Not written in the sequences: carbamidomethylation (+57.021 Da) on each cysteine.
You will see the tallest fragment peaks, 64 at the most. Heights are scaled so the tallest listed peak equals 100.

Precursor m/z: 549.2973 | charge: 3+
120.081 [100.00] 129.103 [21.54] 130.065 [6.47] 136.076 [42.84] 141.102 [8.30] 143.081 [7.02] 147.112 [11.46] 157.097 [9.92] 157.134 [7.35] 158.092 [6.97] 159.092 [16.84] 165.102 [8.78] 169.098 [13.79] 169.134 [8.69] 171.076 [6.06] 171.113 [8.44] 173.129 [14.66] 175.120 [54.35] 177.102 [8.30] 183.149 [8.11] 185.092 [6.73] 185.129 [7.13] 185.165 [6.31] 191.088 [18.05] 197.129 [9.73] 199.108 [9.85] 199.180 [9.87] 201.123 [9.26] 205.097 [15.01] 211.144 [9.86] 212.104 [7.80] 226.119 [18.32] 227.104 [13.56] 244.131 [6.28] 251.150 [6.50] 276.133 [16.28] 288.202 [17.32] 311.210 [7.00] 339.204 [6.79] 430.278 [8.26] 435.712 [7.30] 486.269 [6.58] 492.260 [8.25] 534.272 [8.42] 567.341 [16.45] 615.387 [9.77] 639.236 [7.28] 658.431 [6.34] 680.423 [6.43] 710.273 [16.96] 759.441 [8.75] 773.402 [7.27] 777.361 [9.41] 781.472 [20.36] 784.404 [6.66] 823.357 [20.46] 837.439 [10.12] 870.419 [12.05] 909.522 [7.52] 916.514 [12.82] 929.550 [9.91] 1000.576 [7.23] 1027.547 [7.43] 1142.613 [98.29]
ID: FGVSLPEEELKELR
Estimated confidence: fairly confident, 90%
Calculated mass: 1644.8723 Da
Mass error: -1.3 ppm
Matched intensity: 39%
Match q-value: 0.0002
Organism: Streptomyces rimosus
Neutral mass: 1644.870 Da
Order not fixed by the main ion series: F1-G2, V3-L5, P6-E7, L10-E12
Fragment matches:
120.081 [100.00] [imm(F)] 129.103 [21.54] [unknown] 130.065 [6.47] [unknown] 136.076 [42.84] [unknown] 141.102 [8.30] [unknown] 143.081 [7.02] [unknown] 147.112 [11.46] [unknown] 157.097 [9.92] [unknown] 157.134 [7.35] [unknown] 158.092 [6.97] [y1-NH3] 159.092 [16.84] [unknown] 165.102 [8.78] [unknown] 169.098 [13.79] [unknown] 169.134 [8.69] [unknown] 171.076 [6.06] [unknown] 171.113 [8.44] [unknown] 173.129 [14.66] [unknown] 175.120 [54.35] [y1] 177.102 [8.30] [a2] 183.149 [8.11] [unknown] 185.092 [6.73] [unknown] 185.129 [7.13] [unknown] 185.165 [6.31] [unknown] 191.088 [18.05] [unknown] 197.129 [9.73] [unknown] 199.108 [9.85] [unknown] 199.180 [9.87] [unknown] 201.123 [9.26] [unknown] 205.097 [15.01] [b2] 211.144 [9.86] [unknown] 212.104 [7.80] [unknown] 226.119 [18.32] [internal-GVS-H2O] 227.104 [13.56] [unknown] 244.131 [6.28] [internal-GVS] 251.150 [6.50] [unknown] 276.133 [16.28] [unknown] 288.202 [17.32] [y2] 311.210 [7.00] [unknown] 339.204 [6.79] [unknown] 430.278 [8.26] [unknown] 435.712 [7.30] [unknown] 486.269 [6.58] [b5-H2O] 492.260 [8.25] [unknown] 534.272 [8.42] [unknown] 567.341 [16.45] [unknown] 615.387 [9.77] [unknown] 639.236 [7.28] [unknown] 658.431 [6.34] [y5] 680.423 [6.43] [unknown] 710.273 [16.96] [unknown] 759.441 [8.75] [unknown] 773.402 [7.27] [unknown] 777.361 [9.41] [unknown] 781.472 [20.36] [unknown] 784.404 [6.66] [unknown] 823.357 [20.46] [unknown] 837.439 [10.12] [unknown] 870.419 [12.05] [unknown] 909.522 [7.52] [unknown] 916.514 [12.82] [y7] 929.550 [9.91] [unknown] 1000.576 [7.23] [unknown] 1027.547 [7.43] [y8-H2O] 1142.613 [98.29] [y9]

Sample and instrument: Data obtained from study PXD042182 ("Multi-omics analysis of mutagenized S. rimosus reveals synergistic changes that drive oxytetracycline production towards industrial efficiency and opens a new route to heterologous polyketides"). The sample originates from Streptomyces rimosus subsp. rimosus. Sample conditions: material: cells. Proteolysis: trypsin. MS instrument: Q Exactive HF. Charge deconvolution was applied to those fragments whose charge was readable.